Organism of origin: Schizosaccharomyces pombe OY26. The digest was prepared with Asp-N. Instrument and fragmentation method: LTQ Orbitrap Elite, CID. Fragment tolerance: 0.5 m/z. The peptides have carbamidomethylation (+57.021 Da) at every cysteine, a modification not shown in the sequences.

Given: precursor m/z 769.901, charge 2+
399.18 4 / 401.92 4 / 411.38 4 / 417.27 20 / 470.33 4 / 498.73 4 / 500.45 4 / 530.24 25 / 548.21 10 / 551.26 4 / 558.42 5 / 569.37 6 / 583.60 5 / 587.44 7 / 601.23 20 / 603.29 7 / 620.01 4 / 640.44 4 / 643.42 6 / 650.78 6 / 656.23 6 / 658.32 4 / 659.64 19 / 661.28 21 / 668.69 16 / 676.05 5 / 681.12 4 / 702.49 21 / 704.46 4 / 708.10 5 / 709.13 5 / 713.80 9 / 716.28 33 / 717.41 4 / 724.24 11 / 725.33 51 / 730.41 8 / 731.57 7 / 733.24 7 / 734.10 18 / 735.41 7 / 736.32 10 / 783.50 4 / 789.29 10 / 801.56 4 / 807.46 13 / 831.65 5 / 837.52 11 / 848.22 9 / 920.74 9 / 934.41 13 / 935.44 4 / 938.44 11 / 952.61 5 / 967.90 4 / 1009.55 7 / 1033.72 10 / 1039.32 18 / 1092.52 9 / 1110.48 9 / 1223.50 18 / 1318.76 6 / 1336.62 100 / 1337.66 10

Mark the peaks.
* 399.18 = b4-H2O
* 417.27 = b4
* 530.24 = b5
* 569.37 = y6-H2O
* 587.44 = y6
* 601.23 = b6
* 789.29 = b8
* 837.52 = y8
* 934.41 = b9-H2O
* 935.44 = b9-H2O 13C
* 938.44 = y9
* 1009.55 = y10
* 1039.32 = b10
* 1092.52 = b11-H2O
* 1110.48 = b11
* 1223.50 = b12
* 1336.62 = b13
* 1337.66 = b13 13C

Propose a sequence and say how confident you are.
[Acetyl]-SASELATSYSALILA (very high, 99%)

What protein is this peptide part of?
Large ribosomal subunit protein P1B (rpp102, P17477), residues 2 to 16 (other genes whose proteins hold it: 1).

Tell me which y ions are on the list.
y6, y8, y9 and y10.